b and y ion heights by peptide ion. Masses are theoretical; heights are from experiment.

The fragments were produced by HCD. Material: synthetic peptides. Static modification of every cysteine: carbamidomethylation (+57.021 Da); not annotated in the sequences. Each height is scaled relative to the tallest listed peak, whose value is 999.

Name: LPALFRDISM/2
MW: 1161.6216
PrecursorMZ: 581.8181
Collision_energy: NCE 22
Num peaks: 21
150.058 80 y1
211.144 133 b2
237.090 201 y2
282.181 116 b3
350.174 14 y3
395.265 71 b4
407.235 41 b7++
463.777 105 b8++
476.750 34 y8++
507.293 206 b9++
525.276 999 y9++
542.334 22 b5
621.302 60 y5
698.435 16 b6
768.371 219 y6
813.462 35 b7
881.455 132 y7
926.546 198 b8
952.492 295 y8
1013.578 95 b9
1049.545 115 y9

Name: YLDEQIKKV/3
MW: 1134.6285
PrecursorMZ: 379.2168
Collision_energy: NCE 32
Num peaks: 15
118.086 284 y1
187.642 31 y3++
246.181 999 y2
277.155 108 b2
308.213 64 y5++
372.734 195 y6++
374.276 768 y3
392.182 78 b3
430.248 581 y7++
486.790 357 y8++
487.360 345 y4
521.224 40 b4
615.419 258 y5
744.461 276 y6
859.488 602 y7

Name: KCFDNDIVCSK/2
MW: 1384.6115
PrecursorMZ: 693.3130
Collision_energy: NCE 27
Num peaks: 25
147.113 169 y1
234.145 462 y2
289.133 337 b2
390.653 24 b6++
394.175 999 y3
436.201 69 b3
447.195 19 b7++
493.244 457 y4
496.729 32 b8++
549.250 8 y9++
551.228 312 b4
606.328 342 y5
620.260 41 b10++
629.266 310 y10++
665.271 41 b5
721.355 129 y6
780.298 312 b6
835.398 380 y7
893.382 247 b7
950.425 305 y8
992.451 366 b8
1097.493 702 y9
1152.481 156 b9
1239.513 87 b10
1257.524 853 y10

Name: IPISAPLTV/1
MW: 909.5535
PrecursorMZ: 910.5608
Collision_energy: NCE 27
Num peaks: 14
211.144 219 b2
219.134 66 y2
324.228 79 b3
332.218 13 y3
411.260 204 b4
429.271 999 y4
482.297 744 b5
500.308 185 y5
579.350 91 b6
587.340 110 y6
692.434 199 b7
700.424 13 y7
793.482 132 b8
797.477 134 y8

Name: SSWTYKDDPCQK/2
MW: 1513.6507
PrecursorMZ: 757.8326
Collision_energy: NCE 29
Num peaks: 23
147.113 63 y1
175.071 48 b2
275.171 78 y2
361.151 55 b3
435.202 63 y3
445.705 10 y7++
462.198 94 b4
527.237 22 y8++
532.255 999 y4
577.761 90 y9++
625.262 24 b5
647.282 88 y5
670.801 158 y10++
714.317 51 y11++
762.309 148 y6
868.384 77 b7
890.404 185 y7
983.411 471 b8
1053.467 222 y8
1154.515 183 y9
1240.494 36 b10
1340.594 9 y10
1368.552 35 b11

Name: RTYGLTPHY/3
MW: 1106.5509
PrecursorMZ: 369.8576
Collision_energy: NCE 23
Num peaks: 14
182.081 501 y1
208.600 39 y3++
239.624 17 b4++
258.156 129 b2
259.124 95 y4++
319.140 437 y2
346.690 116 b6++
416.193 452 y3
421.219 166 b3
478.241 999 b4
517.241 281 y4
591.325 547 b5
630.325 32 y5
687.346 56 y6

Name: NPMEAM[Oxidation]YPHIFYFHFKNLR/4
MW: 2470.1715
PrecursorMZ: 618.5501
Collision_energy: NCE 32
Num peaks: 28
175.119 300 y1
212.103 132 b2
288.203 36 y2
339.208 170 y5++
343.143 109 b3
402.246 166 y3
407.738 270 y6++
507.942 134 y11+++
530.341 411 y4
540.293 331 y12+++
562.804 132 y8++
594.647 123 y13+++
636.338 465 y9++
643.659 215 y14+++
667.338 231 y15+++
677.409 596 y5
692.880 479 y10++
710.352 312 y16+++
754.033 157 y17+++
761.409 414 y11++
809.936 999 y12++
814.468 235 y6
891.467 242 y13++
961.537 109 y7
964.985 122 y14++
1000.504 110 y15++
1124.600 137 y8
1271.668 165 y9

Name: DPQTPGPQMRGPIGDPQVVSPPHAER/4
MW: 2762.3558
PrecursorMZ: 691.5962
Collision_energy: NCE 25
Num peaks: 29
175.119 47 y1
213.087 88 b2
341.146 147 b3
353.685 236 y6++
397.201 195 y7++
442.193 575 b4
446.735 80 y8++
496.270 58 y9++
608.825 278 y11++
609.310 322 y5
631.801 24 b12++
666.339 120 y12++
688.343 95 b13++
706.363 497 y6
716.854 133 b14++
723.372 33 y20+++
742.380 44 y21+++
751.392 37 y14++
774.367 286 b15++
774.731 999 y22+++
793.395 506 y7
808.413 214 y23+++
822.894 46 b16++
886.923 257 b17++
892.464 308 y8
936.457 169 b18++
991.532 99 y9
1216.643 61 y11
1331.670 38 y12

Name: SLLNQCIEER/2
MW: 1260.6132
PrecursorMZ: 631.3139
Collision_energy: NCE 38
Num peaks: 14
175.119 433 y1
201.123 855 b2
304.162 548 y2
314.207 96 b3
353.663 9 y5++
417.692 8 y6++
428.250 34 b4
433.204 353 y3
474.714 8 y7++
546.288 306 y4
706.319 627 y5
834.377 492 y6
948.420 999 y7
1061.504 529 y8